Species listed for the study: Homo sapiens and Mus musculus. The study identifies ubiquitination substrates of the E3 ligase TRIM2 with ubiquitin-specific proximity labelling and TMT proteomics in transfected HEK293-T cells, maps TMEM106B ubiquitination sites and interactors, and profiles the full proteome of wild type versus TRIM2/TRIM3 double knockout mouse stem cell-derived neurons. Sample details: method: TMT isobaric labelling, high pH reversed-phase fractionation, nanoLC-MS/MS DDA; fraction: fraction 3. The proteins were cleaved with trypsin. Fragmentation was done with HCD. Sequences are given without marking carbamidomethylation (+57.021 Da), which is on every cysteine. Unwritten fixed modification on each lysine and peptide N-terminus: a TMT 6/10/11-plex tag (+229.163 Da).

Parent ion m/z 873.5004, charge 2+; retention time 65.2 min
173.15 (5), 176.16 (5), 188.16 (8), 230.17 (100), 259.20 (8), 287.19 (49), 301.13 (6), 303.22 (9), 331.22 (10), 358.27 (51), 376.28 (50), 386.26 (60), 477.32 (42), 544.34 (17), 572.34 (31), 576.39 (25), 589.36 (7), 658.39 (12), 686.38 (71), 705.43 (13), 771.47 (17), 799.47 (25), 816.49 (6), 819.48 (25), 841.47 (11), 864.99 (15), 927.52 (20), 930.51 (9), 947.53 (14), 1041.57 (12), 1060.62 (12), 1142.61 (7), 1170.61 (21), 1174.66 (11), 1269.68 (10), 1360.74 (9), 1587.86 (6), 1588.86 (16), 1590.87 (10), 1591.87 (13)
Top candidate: GVWNLQNEVTK (confidence 99%)
Elemental formula: C73[13C]8H130N18[15N]2O22
Calculated monoisotopic mass: 1744.9878 Da
Explained intensity: 88%
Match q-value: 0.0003
Precursor neutral mass: 1744.986 Da
Order not shown by the fragments: none
Peak identities: 230.17 cleaved tag, 259.20 a1, 287.19 b1, 301.13 internal WN, 358.27 a2, 376.28 y1, 386.26 b2, 477.32 y2, 544.34 a3, 572.34 b3, 576.39 y3, 658.39 a4, 686.38 b4, 705.43 y4, 771.47 a5, 799.47 b5, 819.48 y5, 864.99 p-NH3²⁺, 927.52 b6, 930.51 y6-NH3, 947.53 y6, 1041.57 b7, 1060.62 y7, 1142.61 a8, 1170.61 b8, 1174.66 y8, 1269.68 b9, 1360.74 y9